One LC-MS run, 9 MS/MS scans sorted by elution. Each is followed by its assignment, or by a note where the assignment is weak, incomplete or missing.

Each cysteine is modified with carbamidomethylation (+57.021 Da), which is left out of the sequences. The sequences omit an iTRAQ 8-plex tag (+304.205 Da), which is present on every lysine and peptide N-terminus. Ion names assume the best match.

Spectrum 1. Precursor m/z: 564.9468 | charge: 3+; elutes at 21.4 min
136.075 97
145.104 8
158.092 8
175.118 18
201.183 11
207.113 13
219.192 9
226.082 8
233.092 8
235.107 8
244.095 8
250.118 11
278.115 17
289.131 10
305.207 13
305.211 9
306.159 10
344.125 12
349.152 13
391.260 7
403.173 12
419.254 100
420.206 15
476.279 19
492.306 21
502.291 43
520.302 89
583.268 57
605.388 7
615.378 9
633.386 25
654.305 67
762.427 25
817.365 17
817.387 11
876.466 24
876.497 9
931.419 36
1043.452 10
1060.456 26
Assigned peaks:
m/z 136.075: Y immonium
m/z 158.092: y1-NH3
m/z 175.118: y1
m/z 207.113: internal-AY-CO
m/z 226.082: internal-EN-H2O
m/z 235.107: internal-AY
m/z 244.095: internal-EN
m/z 250.118: internal-YN-CO
m/z 278.115: internal-YN
m/z 289.131: y2-NH3
m/z 305.211: whole tag
m/z 306.159: y2
m/z 349.152: internal-AYN
m/z 391.260: a1
m/z 403.173: y3-NH3
m/z 419.254: b1
m/z 420.206: y3
m/z 583.268: y4
m/z 654.305: y5
Putative peptide: NNLENFAYNMR as its M+3 isotope
Reliability: toss-up
Other candidates: NN(+0.98)LENFAYNMR as its M+2 isotope [long shot]; NNLEN(+0.98)FAYNMR as its M+2 isotope [long shot]
The 1 Da shift has two readings: isotope or deamidation.

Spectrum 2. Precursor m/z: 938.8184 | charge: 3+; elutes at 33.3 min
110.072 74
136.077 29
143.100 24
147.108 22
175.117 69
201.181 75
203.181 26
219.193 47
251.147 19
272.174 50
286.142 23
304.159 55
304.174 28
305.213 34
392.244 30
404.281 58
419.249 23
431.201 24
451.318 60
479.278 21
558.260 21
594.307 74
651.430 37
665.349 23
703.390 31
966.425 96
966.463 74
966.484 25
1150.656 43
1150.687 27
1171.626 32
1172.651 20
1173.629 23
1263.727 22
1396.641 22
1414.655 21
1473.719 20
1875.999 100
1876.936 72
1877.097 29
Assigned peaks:
m/z 110.072: H immonium
m/z 136.077: Y immonium
m/z 286.142: internal-GID
m/z 305.213: whole tag
m/z 392.244: b1
m/z 451.318: y1
m/z 479.278: b2
m/z 594.307: b3
m/z 651.430: y3
m/z 665.349: b4
m/z 966.463: b6
m/z 1150.656: y8
m/z 1263.727: y9
m/z 1396.641: b10-H2O
m/z 1414.655: b10
Putative peptide: SSN(+0.98)AWDPSYTHIGIDVN(+0.98)SIK
Reliability: near certain
Order not fixed by the main ion series: W5-D6, P7-T10, G13-N17, S18-I19

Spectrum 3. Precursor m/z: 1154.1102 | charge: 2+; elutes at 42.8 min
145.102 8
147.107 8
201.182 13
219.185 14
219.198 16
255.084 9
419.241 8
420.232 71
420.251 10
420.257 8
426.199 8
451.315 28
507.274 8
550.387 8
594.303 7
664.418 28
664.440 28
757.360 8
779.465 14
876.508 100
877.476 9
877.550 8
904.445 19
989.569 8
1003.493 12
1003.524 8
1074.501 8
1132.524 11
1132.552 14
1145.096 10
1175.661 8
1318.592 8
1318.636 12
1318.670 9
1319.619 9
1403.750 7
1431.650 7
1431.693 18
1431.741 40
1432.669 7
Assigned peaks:
m/z 420.232: b1
m/z 426.199: internal-PN(+0.98)NV
m/z 451.315: y1
m/z 507.274: b2
m/z 550.387: y2
m/z 594.303: b3
m/z 664.440: y3
m/z 757.360: b4
m/z 779.465: y4
m/z 876.508: y5
m/z 904.445: b5
m/z 1003.493: b6
m/z 1132.552: b7
m/z 1145.096: prec-H2O²⁺
m/z 1175.661: y7
m/z 1318.636: b8
m/z 1431.693: b9
Putative peptide: N(+0.98)SSYFVEWIPN(+0.98)NVK
Reliability: very likely
Order not fixed by the main ion series: none

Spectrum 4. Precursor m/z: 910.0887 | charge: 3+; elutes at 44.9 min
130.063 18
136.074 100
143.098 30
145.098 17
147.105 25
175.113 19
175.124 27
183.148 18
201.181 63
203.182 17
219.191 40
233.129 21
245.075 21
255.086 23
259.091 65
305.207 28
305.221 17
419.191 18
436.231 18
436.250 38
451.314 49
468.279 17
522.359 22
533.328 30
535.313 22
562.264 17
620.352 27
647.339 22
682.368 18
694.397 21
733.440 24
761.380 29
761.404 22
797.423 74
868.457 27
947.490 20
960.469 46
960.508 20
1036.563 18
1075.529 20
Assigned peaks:
m/z 136.074: Y immonium
m/z 419.191: y3
m/z 436.250: b1
m/z 535.313: b2
m/z 761.380: y6
m/z 797.423: b4
m/z 960.469: b5
m/z 1075.529: y8
Putative peptide: MVFDYYASGAEDQWTLQEN(+0.98)R
Reliability: likely

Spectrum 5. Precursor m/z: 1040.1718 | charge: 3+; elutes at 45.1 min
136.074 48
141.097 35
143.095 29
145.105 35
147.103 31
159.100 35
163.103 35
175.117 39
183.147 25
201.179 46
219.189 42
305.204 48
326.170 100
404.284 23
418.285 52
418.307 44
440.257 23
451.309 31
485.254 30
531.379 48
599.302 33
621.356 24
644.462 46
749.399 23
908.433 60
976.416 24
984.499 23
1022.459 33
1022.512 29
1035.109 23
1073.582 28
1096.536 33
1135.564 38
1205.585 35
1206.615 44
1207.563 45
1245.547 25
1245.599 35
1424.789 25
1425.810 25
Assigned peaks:
m/z 136.074: Y immonium
m/z 175.117: y1
m/z 485.254: y3
m/z 599.302: y4
m/z 621.356: b4
m/z 908.433: b7
m/z 976.416: y7
m/z 1022.459: b8
m/z 1135.564: b9
m/z 1206.615: b10
m/z 1245.547: y10
Putative peptide: ASGTGDN(+0.98)NLAPLDLQTPTAFDN(+0.98)NYFR
Reliability: likely
Other candidates: ASGTGDN(+0.98)NLAPLDLQTPTAFDNN(+0.98)YFR [long shot]; ASGTGDN(+0.98)NLAPLDLQTPTAFDNNYFR as its M+1 isotope [long shot]

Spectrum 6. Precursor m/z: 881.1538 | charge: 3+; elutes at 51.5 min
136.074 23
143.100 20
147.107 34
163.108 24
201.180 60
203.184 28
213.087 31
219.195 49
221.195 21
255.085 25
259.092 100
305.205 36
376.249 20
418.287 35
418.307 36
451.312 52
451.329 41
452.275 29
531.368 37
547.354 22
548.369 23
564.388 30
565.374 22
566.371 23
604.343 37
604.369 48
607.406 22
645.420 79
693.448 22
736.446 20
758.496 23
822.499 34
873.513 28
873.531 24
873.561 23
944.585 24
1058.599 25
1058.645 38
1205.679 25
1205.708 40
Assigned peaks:
m/z 451.312: y1
m/z 645.420: b3
m/z 693.448: y3
m/z 758.496: b4
m/z 822.499: y4
m/z 873.531: b5
m/z 944.585: b6
m/z 1058.599: b7
m/z 1205.679: b8
Putative peptide: LLNIN(+0.98)ANFISDEGIEELK
Reliability: very likely
Order not fixed by the main ion series: L1-N3, I9-I14, E16-L17

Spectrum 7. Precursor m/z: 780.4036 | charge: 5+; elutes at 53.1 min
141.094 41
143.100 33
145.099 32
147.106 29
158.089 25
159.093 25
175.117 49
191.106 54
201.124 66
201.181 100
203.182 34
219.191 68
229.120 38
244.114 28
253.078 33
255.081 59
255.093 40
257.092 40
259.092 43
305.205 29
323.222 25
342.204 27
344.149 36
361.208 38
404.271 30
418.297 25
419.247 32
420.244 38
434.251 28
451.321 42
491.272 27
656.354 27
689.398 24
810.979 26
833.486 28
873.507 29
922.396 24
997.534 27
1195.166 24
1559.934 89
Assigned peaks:
m/z 175.117: y1
m/z 229.120: y4-NH3²⁺
m/z 420.244: b1
m/z 810.979: y11²⁺
m/z 833.486: y7
m/z 922.396: b6
m/z 1195.166: y18²⁺
Putative peptide: N(+0.98)NDDGTMDIDLIEAAIRDPKEEIVFPTTR
Reliability: long shot
Other candidates: NN(+0.98)DDGTMDIDLIEAAIRDPKEEIVFPTTR [long shot]
The site of the modification is ambiguous.

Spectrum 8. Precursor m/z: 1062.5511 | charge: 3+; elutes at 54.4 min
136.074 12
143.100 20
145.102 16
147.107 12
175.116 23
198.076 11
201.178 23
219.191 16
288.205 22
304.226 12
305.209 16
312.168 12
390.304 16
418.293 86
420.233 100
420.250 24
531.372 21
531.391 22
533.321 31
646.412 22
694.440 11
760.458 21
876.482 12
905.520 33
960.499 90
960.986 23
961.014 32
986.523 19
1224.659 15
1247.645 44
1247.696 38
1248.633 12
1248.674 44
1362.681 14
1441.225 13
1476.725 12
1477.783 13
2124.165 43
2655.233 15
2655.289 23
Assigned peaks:
m/z 136.074: Y immonium
m/z 175.116: y1
m/z 305.209: whole tag
m/z 312.168: y3-NH3
m/z 390.304: a1
m/z 418.293: b1
m/z 531.372: b2
m/z 694.440: b3
m/z 960.499: y16²⁺
m/z 986.523: y8
m/z 1224.659: y10-NH3
m/z 1248.633: b9-H2O
m/z 2655.289: y23
Putative peptide: LIYAEGAEN(+0.98)GMEFTIVRPFNWIGPR
Reliability: very likely
Order not fixed by the main ion series: A4-N9, G10-R17, P18-P24

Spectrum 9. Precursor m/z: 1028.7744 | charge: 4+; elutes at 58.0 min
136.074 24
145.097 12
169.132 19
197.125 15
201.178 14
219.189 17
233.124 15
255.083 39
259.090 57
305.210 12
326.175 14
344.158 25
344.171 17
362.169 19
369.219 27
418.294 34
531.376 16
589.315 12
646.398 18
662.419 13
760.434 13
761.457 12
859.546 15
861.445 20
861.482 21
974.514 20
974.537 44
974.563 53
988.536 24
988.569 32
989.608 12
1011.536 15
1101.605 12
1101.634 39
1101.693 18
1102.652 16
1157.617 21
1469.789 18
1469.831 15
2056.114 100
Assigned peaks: no assignments
Putative peptide: no reliable match

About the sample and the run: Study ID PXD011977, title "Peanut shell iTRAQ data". The sample was obtained from Arachis hypogaea. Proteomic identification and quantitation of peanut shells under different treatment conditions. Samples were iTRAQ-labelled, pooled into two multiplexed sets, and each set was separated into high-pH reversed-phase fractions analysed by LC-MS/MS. The proteins had been digested by trypsin. Instrument = TripleTOF 5600.